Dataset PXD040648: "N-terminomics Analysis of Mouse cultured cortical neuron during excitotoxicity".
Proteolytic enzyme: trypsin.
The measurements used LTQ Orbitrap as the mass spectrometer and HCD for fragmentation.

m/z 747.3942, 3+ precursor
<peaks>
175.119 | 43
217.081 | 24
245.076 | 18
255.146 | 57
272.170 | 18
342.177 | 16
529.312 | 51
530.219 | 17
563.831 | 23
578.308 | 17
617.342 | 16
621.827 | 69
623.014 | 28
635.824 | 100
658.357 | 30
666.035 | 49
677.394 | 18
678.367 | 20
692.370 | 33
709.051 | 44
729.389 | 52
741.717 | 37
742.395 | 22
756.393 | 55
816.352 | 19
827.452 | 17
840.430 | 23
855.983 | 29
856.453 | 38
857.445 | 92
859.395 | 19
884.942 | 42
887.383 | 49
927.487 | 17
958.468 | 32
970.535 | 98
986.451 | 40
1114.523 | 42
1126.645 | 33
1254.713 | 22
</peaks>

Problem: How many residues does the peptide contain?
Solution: The peptide is 20 residues long.

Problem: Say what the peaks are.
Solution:
- 175.119: y(1) +R
- 272.170: y(2) +P
- 529.312: y(5) +GLS
- 658.357: y(6) +E
- 729.389: y(7) +A
- 857.445: y(8) +Q
- 970.535: y(9) +L
- 1126.645: y(10) +K(+28.03)
- 563.831: y(10)++
- 1254.713: y(11) +Q
- 677.394: y(12)++ +V
- 827.452: y(15)++ +QTA
- 855.983: y(16)++ +G
- 666.035: y(18)+++ +ER
- 709.051: y(19)+++ +E
- 245.076: b(2) +DE
- 530.219: b(4) +ER
- 816.352: b(7) +GQT
- 887.383: b(8) +A
- 986.451: b(9) +V
- 1114.523: b(10) +Q
- 635.824: b(11)++ +K(+28.03)
- 692.370: b(12)++ +L
- 756.393: b(13)++ +Q
- 884.942: b(16)++ +AEG
- 255.146: y(2)-NH3
- 342.177: y(3)-NH3
- 840.430: y(8)-NH3
- 217.081: a(2)
- 741.717: parent-NH3+++

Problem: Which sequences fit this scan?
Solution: DEERGQTAVQK(+28.03)LQAEGLSPR
ID confidence: 90%